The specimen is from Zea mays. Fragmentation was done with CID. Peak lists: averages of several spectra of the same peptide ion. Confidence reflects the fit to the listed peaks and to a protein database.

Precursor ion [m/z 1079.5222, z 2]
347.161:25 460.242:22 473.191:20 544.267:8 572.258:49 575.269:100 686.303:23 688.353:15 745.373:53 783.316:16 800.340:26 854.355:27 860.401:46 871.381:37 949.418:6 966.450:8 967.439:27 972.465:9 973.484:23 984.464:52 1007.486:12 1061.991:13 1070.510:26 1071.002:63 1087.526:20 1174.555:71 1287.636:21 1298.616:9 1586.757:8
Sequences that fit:
- GSAQEVNNAISNLDGIDLDGR | very high, 99%
Molecular formula: C87H144N28O36
Assignments:
347.161 25 y3
460.242 22 y4
473.191 20 b5
544.267 8 y10 2+
572.258 49 b6
575.269 100 y5
686.303 23 b7
688.353 15 y6
745.373 53 y7
783.316 16 b8-NH3
800.340 26 b8
854.355 27 b9-NH3
860.401 46 y8
871.381 37 b9
949.418 6 unassigned
966.450 8 b10-H2O
967.439 27 b10-NH3
972.465 9 unassigned
973.484 23 y9
984.464 52 b10
1007.486 12 y19 2+
1061.991 13 unassigned
1070.510 26 parent-H2O 2+
1071.002 63 parent-NH3 2+
1087.526 20 y10
1174.555 71 y11
1287.636 21 y12
1298.616 9 b13
1586.757 8 y15